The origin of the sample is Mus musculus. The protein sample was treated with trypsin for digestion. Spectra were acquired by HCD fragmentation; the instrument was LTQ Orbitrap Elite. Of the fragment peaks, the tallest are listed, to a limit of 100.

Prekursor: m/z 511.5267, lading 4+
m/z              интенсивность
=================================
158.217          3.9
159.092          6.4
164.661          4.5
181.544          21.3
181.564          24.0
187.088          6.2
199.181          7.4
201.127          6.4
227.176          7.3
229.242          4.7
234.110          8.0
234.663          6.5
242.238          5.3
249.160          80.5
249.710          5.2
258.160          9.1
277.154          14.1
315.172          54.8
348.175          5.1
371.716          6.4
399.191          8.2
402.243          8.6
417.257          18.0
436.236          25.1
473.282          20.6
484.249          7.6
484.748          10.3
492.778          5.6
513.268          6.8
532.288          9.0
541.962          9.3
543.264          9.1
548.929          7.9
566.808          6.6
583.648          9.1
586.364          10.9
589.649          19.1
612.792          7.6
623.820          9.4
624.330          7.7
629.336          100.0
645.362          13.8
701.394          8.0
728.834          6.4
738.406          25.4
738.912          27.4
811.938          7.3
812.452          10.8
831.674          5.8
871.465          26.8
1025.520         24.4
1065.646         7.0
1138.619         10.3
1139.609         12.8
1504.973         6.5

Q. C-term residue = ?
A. Lysine, written K.

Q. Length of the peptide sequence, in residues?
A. Residue count: 17.

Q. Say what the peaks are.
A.
159.092,W immonium
199.181,internal LL-CO
227.176,internal LL
249.160,a2
277.154,b2
315.172,y5++
371.716,y6++
417.257,y3
532.288,y4
589.649,y15+++
629.336,y5
645.362,y11++
738.406,y12++
738.912,y12++ 13C
811.938,y13++
1065.646,y9

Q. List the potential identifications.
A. YIGSFWSHPLLIPDNRK
ID confidence: confident
Other contenders: nothing close

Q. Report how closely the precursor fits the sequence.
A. Error in ppm: +1.9 (calculated m/z 511.5257).

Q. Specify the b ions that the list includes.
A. b2.

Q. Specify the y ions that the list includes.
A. y3, y4, y5, y6, y9, y11, y12, y13 and y15.

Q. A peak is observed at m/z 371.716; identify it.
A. The signal at m/z 371.716 corresponds to y6++, namely the last 6 residues (IPDNRK), charge 2+.